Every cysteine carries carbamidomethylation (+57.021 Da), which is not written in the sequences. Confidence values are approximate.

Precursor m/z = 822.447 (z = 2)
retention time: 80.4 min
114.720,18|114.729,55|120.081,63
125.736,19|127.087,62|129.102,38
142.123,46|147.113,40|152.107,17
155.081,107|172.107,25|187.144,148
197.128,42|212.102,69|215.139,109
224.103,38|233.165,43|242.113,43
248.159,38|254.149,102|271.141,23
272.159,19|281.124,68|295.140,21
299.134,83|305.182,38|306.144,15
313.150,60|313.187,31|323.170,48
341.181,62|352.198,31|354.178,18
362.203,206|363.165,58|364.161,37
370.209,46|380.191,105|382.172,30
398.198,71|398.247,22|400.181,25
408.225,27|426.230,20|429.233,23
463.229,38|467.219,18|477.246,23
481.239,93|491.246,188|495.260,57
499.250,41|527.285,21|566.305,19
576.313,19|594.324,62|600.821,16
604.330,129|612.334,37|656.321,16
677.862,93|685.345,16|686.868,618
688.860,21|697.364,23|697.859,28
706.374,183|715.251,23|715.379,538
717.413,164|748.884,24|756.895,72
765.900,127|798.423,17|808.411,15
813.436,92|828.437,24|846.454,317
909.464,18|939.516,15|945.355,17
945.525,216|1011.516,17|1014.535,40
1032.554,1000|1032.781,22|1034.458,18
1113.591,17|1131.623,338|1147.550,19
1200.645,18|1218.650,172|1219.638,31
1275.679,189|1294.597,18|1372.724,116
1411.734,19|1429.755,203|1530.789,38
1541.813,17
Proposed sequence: ITGPGSVSVELLEGGTK
Conf.: confident, 99%
PTMs: none | Formula: C71H122N18O26 | Theoretical neutral mass: 1642.8778 Da | Species: Marchantia polymorpha
Peak annotations: 127.09 (int(GP-28)) | 129.10 (y1-18) | 147.11 (y1) | 155.08 (int(GP)) | 187.14 (a2) | 197.13 (b2-18) | 212.10 (int(GPG)) | 215.14 (b2) | 224.10 (int(PGS-18)) | 242.11 (int(PGS)) | 248.16 (y2) | 254.15 (b3-18) | 272.16 (b3) | 299.13 (int(GPGS)) | 305.18 (y3) | 313.15 (int(TGPG)) | 341.18 (int(PGSV)) | 362.20 (y4) | 408.23 (b5-18) | 426.23 (b5) | 429.23 (int(SVEL)) | 491.25 (y5) | 495.26 (b6-18) | 527.29 (int(PGSVSV)) | 594.32 (b7-18) | 600.82 (y12-18(2+)) | 604.33 (y6) | 612.33 (b7) | 677.86 (y14-18(2+)) | 686.87 (y14(2+)) | 706.37 (y15-18(2+)) | 715.38 (y15(2+)) | 717.41 (y7) | 756.90 (y16-18(2+)) | 765.90 (y16(2+)) | 813.44 (precursor-18(2+)) | 828.44 (y8-18) | 846.45 (y8) | 909.46 (b10-18) | 945.53 (y9) | 1014.54 (y10-18) | 1032.55 (y10) | 1131.62 (y11) | 1200.65 (y12-18) | 1218.65 (y12) | 1275.68 (y13) | 1372.72 (y14) | 1411.73 (y15-18) | 1429.76 (y15) | 1530.79 (y16)

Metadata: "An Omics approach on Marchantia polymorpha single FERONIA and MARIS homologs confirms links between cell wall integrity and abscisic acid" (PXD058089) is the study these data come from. In terms of species, the sample is from Marchantia polymorpha. Sample conditions: run type: fraction series; material: thallus with rhizoids; pooled conditions: Tak-1, Tak-2, Mpfer-1, Mpmri-1; extract: strong cation exchange fractionation; fraction: SCX fraction 5. The digesting enzyme was trypsin. Acquired on Q Exactive Plus with HCD.